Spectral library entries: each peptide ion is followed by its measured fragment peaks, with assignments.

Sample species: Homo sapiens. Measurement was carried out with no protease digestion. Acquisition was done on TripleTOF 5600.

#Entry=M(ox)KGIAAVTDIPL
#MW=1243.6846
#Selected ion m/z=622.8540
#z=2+
      m/z  Relative Annotation
=============================
  120.084         8
  129.103         4
  136.075         4
  229.154       100        y2
  276.144         4        b2
  313.188         5 internal GIAA
  317.180         4
  341.140         3
  344.196         3    b7(2+)
  389.194         3
  401.215         4
  418.252         4        a4
  446.236         4        b4
  451.146         3
  452.237         7    b9(2+)
  517.291         8        b5
  524.326         3     b6-64
  543.249         3
  565.282         3
  571.325         4
  588.300         6
  588.322        17        b6
  595.401         3
  679.393         3
  687.388        10        b7
  773.356         3
  794.388         3
  811.485         3
  821.476         3
  839.458         6     b9-64
  856.484         3
  885.484         9     b9-18
  903.430         4
  903.452        18        b9
  903.478        14
  903.492         8
  903.519         3
  917.496         3
  952.548        11    b10-64
  952.567         7
  952.588         3
  988.471         3
  988.567         3
  998.536         5    b10-18
 1016.503        11
 1016.544        63       b10
 1016.566        35
 1016.600        11
 1017.452         3
 1097.447         3
 1123.399         3
 1135.260         3
 1243.677        10
 1244.593         9
 1244.726         4
 1244.770         3
 1325.706         3
 1347.658         3
 1373.734         3
 1421.776         3
 1455.737         4
 1465.707         3
 1527.815         3
 1847.792         3
END
Confidence in the match: 99%

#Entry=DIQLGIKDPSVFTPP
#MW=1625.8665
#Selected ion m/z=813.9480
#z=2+
      m/z  Relative Annotation
=============================
  116.068        10        y1
  136.077         7
  169.117         7
  195.111         9     y2-18
  201.115         9
  213.123       100        y2
  215.125         7
  229.126         9        b2
  242.156         6
  244.129         8 internal KD
  257.189         6
  282.114         8
  284.147         5
  310.174        23
  311.173         7
  314.173         7        y3
  347.132         5
  349.134         6
  357.185        27        b3
  384.207         6
  397.209         7
  399.215         7
  414.215         6
  440.236         6
  470.262         6        b4
  475.255        19
  479.238         9
  492.219         6
  527.269        33        b5
  571.268         9
  572.315        10
  581.361         5
  589.252         9
  597.278        10
  599.258         7
  625.313         8
  697.407         5
  728.347         8
  757.363         7
  771.422        10
  775.401        18
  865.487        11     b8-18
  868.416         8
  883.500        18        b8
  939.508         5
  945.520        15
  947.507         6
  984.523         7
 1019.497         7
 1040.602         6
 1042.525         6
 1043.475         7
 1067.589        10       b10
 1166.637         9       b11
 1283.740         7
 1304.786         5
 1313.704         6       b12
 1347.640        11
 1369.666         6
 1370.789         9
 1396.756        26    b13-18
 1414.774        72       b13
 1555.900         6
 1625.908        15
END
Confidence in the match: 99%